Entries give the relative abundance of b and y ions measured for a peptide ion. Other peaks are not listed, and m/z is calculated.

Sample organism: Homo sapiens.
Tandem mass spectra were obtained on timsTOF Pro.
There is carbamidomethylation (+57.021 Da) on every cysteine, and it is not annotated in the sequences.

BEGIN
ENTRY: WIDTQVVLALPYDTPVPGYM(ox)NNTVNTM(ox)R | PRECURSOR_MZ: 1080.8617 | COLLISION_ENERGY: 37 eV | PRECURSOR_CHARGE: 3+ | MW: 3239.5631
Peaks
	423.202	52 (y3)
	715.314	83 (y12++)
	743.372	100 (b6)
	813.374	97 (y14++)
	842.441	38 (b7)
	921.411	55 (y16++)
	955.525	30 (b8)
	1026.562	22 (b9)
	1051.469	77 (y18++)
	1108.012	74 (y19++)
	1112.482	71 (y9)
	1139.646	59 (b10)
END

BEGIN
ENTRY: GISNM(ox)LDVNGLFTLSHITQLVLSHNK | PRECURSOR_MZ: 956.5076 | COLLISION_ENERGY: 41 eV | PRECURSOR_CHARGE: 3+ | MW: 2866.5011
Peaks
	485.247	62 (y4)
	519.223	70 (b5)
	598.331	7 (y5)
	632.307	45 (b6)
	688.886	64 (y12++)
	697.399	27 (y6)
	745.428	20 (y13++)
	747.334	37 (b7)
	795.952	58 (y14++)
	846.403	48 (b8)
	858.425	36 (b16++)
	869.486	72 (y15++)
	960.445	43 (b9)
	1011.560	53 (y18++)
	1061.094	6 (y19++)
	1118.608	64 (y20++)
	1175.150	100 (y21++)
	1248.668	74 (y22++)
END

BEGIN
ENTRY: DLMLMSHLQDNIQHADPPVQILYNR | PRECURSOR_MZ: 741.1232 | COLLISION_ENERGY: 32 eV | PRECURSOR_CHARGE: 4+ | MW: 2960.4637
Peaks
	229.118	44 (b2)
	339.700	52 (y5++)
	360.159	39 (b3)
	403.730	42 (y6++)
	414.691	34 (b7++)
	452.225	60 (y3)
	453.264	33 (y7++)
	473.243	31 (b4)
	550.317	23 (y9++)
	565.309	100 (y4)
	649.797	42 (b11++)
	678.393	61 (y5)
	806.452	22 (y6)
	828.374	17 (b7)
	838.898	34 (b14++)
	874.416	33 (b15++)
	889.471	25 (y15++)
	905.520	25 (y7)
	931.930	21 (b16++)
	946.984	25 (y16++)
	980.456	42 (b17++)
	1002.573	24 (y8)
	1067.556	23 (y18++)
	1078.517	31 (b19++)
	1099.626	35 (y9)
	1142.546	71 (b20++)
	1179.601	40 (y20++)
	1184.544	3 (b10)
END

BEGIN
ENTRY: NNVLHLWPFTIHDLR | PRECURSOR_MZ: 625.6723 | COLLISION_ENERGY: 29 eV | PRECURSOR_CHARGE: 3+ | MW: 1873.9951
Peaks
	229.093	54 (b2)
	288.203	55 (y2)
	327.190	92 (y5++)
	328.162	36 (b3)
	377.714	45 (y6++)
	403.230	31 (y3)
	487.764	71 (b8++)
	499.775	60 (y8++)
	540.289	100 (y4)
	578.305	57 (b5)
	653.373	86 (y5)
	691.389	65 (b6)
	717.886	7 (y11++)
	754.421	62 (y6)
	774.428	83 (y12++)
	823.962	56 (y13++)
	877.468	52 (b7)
	901.489	77 (y7)
	998.542	24 (y8)
END

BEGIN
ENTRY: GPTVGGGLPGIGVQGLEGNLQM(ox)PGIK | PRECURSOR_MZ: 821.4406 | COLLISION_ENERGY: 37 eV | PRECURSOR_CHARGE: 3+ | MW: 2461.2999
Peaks
	256.129	50 (b3)
	317.218	42 (y3)
	414.271	100 (y4)
	487.260	57 (y9++)
	526.262	33 (b7)
	551.782	58 (y10++)
	561.307	41 (y5)
	639.346	37 (b8)
	689.365	45 (y6)
	700.864	40 (y13++)
	736.399	49 (b9)
	793.420	13 (b10)
	802.449	35 (y7)
	835.451	70 (y16++)
	906.504	36 (b11)
	912.488	32 (y18++)
	916.492	29 (y8)
	963.526	25 (b12)
	973.514	30 (y9)
	1026.051	21 (y21++)
	1054.562	19 (y22++)
	1062.594	48 (b13)
	1102.556	35 (y10)
	1104.096	11 (y23++)
	1190.653	16 (b14)
	1247.674	20 (b15)
	1272.662	28 (y12)
	1400.720	18 (y13)
END

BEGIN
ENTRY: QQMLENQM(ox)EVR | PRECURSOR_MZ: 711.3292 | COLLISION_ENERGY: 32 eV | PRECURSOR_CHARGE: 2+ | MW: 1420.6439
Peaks
	257.124	100 (b2)
	274.187	54 (y2)
	388.165	60 (b3)
	403.230	25 (y3)
	501.249	30 (b4)
	550.265	66 (y4)
	630.292	22 (b5)
	678.324	71 (y5)
	792.367	75 (y6)
	921.409	30 (y7)
	1019.428	41 (b8)
	1034.494	51 (y8)
	1165.534	45 (y9)
END

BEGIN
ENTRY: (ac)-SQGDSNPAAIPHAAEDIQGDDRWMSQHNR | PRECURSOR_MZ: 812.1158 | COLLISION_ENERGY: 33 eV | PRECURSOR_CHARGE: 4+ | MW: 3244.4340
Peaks
	258.108	97 (b2)
	315.130	58 (b3)
	430.157	43 (b4)
	517.189	34 (b5)
	554.279	49 (y4)
	557.770	34 (y8++)
	615.283	59 (y9++)
	631.232	29 (b6)
	641.311	51 (y5)
	701.307	30 (y11++)
	799.322	35 (b8)
	821.879	69 (y13++)
	870.359	46 (b9)
	943.914	50 (y15++)
	958.431	16 (y7)
	979.432	65 (y16++)
	983.443	27 (b10)
	1014.951	33 (y17++)
	1080.496	29 (b11)
	1083.480	90 (y18++)
	1132.006	100 (y19++)
	1188.549	24 (y20++)
	1229.559	25 (y9)
END

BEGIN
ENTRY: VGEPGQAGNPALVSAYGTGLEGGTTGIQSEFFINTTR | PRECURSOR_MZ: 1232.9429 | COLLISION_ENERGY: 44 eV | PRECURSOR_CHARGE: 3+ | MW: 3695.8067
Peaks
	377.214	65 (y3)
	491.257	24 (y4)
	568.273	94 (b6)
	604.341	100 (y5)
	639.310	42 (b7)
	751.410	56 (y6)
	757.386	52 (y13++)
	810.374	43 (b9)
	864.931	22 (y16++)
	929.453	71 (y17++)
	1027.521	37 (y8)
	1065.029	66 (y20++)
	1093.540	44 (y21++)
	1114.553	38 (y9)
	1190.616	32 (b13)
	1303.640	39 (y25++)
END

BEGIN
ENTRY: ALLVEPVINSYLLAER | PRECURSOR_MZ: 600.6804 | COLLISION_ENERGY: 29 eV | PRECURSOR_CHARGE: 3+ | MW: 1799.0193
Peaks
	298.213	86 (b3)
	304.162	78 (y2)
	375.199	44 (y3)
	397.281	83 (b4)
	426.235	88 (y7++)
	488.283	100 (y4)
	526.324	67 (b5)
	601.367	52 (y5)
	623.376	54 (b6)
	637.859	77 (y11++)
	722.445	28 (b7)
	764.430	21 (y6)
	835.529	62 (b8)
	851.462	38 (y7)
	965.505	45 (y8)
	1078.589	22 (y9)
END

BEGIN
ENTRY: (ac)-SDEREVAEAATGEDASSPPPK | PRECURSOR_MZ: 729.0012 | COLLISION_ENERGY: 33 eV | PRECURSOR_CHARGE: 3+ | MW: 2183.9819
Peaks
	244.166	79 (y2)
	341.218	10 (y3)
	374.119	28 (b3)
	415.188	92 (b7++)
	438.271	37 (y4)
	464.225	44 (y9++)
	479.709	58 (b8++)
	492.735	47 (y10++)
	515.228	65 (b9++)
	525.303	54 (y5)
	530.221	26 (b4)
	543.259	59 (y11++)
	550.746	68 (b10++)
	578.778	28 (y12++)
	601.270	31 (b11++)
	612.335	61 (y6)
	614.296	50 (y13++)
	629.781	48 (b12++)
	659.263	24 (b5)
	678.818	30 (y14++)
	683.372	100 (y7)
	694.302	31 (b13++)
	714.336	28 (y15++)
	751.816	73 (b14++)
	758.332	15 (b6)
	798.399	35 (y8)
	829.369	37 (b7)
	927.442	24 (y9)
	958.411	59 (b8)
	971.419	15 (b19++)
	984.463	70 (y10)
	1029.448	38 (b9)
	1085.511	34 (y11)
	1100.485	50 (b10)
	1156.548	18 (y12)
	1201.533	30 (b11)
	1227.585	29 (y13)
	1356.628	53 (y14)
END

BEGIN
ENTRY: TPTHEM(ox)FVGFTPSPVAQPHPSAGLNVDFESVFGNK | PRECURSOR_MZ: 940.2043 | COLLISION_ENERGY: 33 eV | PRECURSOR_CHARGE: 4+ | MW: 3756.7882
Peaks
	480.218	99 (b8++)
	508.729	25 (b9++)
	566.257	19 (b5)
	628.301	5 (y11++)
	632.787	100 (b11++)
	724.829	98 (b13++)
	780.389	70 (y7)
	959.429	27 (b8)
	1155.579	16 (y22++)
	1163.519	19 (b10)
	1167.055	47 (b22++)
	1199.095	12 (y23++)
	1247.622	39 (y24++)
	1264.567	12 (b11)
END